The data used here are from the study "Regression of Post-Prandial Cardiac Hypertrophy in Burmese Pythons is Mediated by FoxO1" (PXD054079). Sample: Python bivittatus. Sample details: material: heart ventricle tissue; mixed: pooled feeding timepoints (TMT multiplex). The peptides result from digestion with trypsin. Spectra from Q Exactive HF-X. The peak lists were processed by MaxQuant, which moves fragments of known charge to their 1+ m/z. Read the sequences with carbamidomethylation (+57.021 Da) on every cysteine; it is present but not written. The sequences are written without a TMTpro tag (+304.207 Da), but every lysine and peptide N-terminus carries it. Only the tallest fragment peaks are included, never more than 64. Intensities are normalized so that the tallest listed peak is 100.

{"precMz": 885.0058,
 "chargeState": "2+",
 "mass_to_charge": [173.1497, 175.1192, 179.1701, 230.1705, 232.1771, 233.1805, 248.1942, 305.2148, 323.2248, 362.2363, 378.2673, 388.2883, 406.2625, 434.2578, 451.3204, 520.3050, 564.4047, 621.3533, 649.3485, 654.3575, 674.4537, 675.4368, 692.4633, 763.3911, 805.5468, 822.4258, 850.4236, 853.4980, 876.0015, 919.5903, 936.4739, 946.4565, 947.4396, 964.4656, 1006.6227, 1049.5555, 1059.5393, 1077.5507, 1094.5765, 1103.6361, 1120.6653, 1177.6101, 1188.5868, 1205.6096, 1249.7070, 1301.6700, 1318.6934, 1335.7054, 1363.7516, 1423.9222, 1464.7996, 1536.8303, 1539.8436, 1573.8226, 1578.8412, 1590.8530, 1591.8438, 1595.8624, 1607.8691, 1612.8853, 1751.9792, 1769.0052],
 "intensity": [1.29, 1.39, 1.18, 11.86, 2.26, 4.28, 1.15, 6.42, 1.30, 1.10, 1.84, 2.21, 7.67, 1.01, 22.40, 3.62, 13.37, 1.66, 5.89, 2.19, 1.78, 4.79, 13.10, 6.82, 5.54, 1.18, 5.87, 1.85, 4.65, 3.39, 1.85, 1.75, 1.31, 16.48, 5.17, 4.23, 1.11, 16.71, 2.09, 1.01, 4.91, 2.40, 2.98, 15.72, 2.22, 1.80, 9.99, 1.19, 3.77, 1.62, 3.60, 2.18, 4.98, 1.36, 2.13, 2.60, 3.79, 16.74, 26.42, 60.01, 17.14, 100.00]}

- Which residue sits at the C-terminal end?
  The residue is lysine (K).

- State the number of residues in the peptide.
  10 residues long.

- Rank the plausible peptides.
  TNENSNIQLK (confident, 99%)

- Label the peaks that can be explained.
  305.2148: cleaved tag
378.2673: a1
406.2625: b1
451.3204: y1
520.3050: b2
564.4047: y2
621.3533: a3
649.3485: b3
674.4537: y3-H2O
675.4368: y3-NH3
692.4633: y3
763.3911: b4
805.5468: y4
822.4258: a5
850.4236: b5
876.0015: precursor-H2O²⁺
919.5903: y5
936.4739: a6
946.4565: b6-H2O
947.4396: b6-NH3
964.4656: b6
1006.6227: y6
1049.5555: a7
1059.5393: b7-H2O
1077.5507: b7
1103.6361: y7-NH3
1120.6653: y7
1177.6101: a8
1188.5868: b8-NH3
1205.6096: b8
1249.7070: y8
1301.6700: b9-NH3
1318.6934: b9
1363.7516: y9
1769.0052: precursor

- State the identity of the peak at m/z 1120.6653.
  The peak at m/z 1120.6653 is y7: the last 7 residues (NSNIQLK), charge 1+.

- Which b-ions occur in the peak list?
  b1, b2, b3, b4, b5, b6, b7, b8 and b9.

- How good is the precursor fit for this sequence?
  Error -0.3 ppm vs. calculated m/z 885.0061.

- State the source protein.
  RNA-binding protein 20 (RBM20, A0A9F2REA0), residues 520 to 529.